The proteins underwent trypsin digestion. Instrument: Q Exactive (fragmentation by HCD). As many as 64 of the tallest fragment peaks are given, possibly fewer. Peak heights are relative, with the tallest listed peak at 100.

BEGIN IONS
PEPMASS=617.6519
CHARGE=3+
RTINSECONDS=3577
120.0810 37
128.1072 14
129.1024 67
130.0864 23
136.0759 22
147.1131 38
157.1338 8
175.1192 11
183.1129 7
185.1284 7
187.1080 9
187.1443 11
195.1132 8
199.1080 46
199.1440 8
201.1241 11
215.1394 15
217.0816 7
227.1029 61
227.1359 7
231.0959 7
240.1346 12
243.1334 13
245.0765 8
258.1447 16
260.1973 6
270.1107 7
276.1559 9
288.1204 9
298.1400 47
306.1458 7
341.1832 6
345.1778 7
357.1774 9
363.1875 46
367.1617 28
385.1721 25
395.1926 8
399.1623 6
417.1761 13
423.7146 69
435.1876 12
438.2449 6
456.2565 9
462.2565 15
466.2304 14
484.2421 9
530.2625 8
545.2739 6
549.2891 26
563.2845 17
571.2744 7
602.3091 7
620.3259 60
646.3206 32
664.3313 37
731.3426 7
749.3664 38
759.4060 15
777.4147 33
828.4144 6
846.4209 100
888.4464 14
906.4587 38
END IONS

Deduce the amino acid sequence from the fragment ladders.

Precursor neutral mass is 1849.934 Da (m/z 617.6519, charge state 3+).

y ladder, read from the C-terminal end, beginning with water plus a proton (19.018):
y1 147.1131: +128.0953 = K
y2 276.1559: +129.0428 = E
y3 363.1875: +87.0316 = S
y4 462.2565: +99.0690 = V
y5 549.2891: +87.0326 = S
y6 620.3259: +71.0368 = A
y7 749.3664: +129.0405 = E
y8 846.4209: +97.0545 = P
Last y -> MH+ (whole peptide): 1004.52 = an unassigned stretch

The b-ion series, read from the N-terminus, with a start of 1.007 (one proton):
b 563.2845: +562.2772 = an unassigned stretch
b 664.3313: +101.0468 = T
b 777.4147: +113.0834 = L/I
b 906.4587: +129.0440 = E

Across the two ladders, b 906.4587 to the complement of y 846.4209: 99.07 = V

That gives [gap 562.2772]TLEVPEASVSEK; these steps do not settle the rest. Mass does not tell L from I, so L stands for either.

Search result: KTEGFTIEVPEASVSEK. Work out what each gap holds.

562.2772 = KTEGF (calculated 562.275)
Total: 1849.931 Da calculated, 1849.934 Da from the precursor.

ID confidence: secure, 99%
Explained peaks: 147.1131 y1; 276.1559 y2; 363.1875 y3; 462.2565 y4; 549.2891 y5; 620.3259 y6; 749.3664 y7; 846.4209 y8; 423.7146 y8^2+; 563.2845 b5; 664.3313 b6; 777.4147 b7; 906.4587 b8; 129.1024 y1-18; 130.0864 y1-17; 258.1447 y2-18; 345.1778 y3-18; 602.3091 y6-18; 828.4144 y8-18; 341.1832 b3-18; 545.2739 b5-18; 646.3206 b6-18; 759.4060 b7-18; 888.4464 b8-18; 187.1080 internal-SV; 187.1443 internal-TI-28; 199.1080 internal-PE-28; 215.1394 internal-TI; 217.0816 internal-SE; 227.1029 internal-PE; 231.0959 internal-TE; 243.1334 internal-IE; 270.1107 internal-TEG-18; 288.1204 internal-TEG; 298.1400 internal-PEA; 306.1458 internal-GFT; 385.1721 internal-PEAS; 435.1876 internal-TEGF; 484.2421 internal-PEASV; 571.2744 internal-PEASVS; 120.0810 Imm-F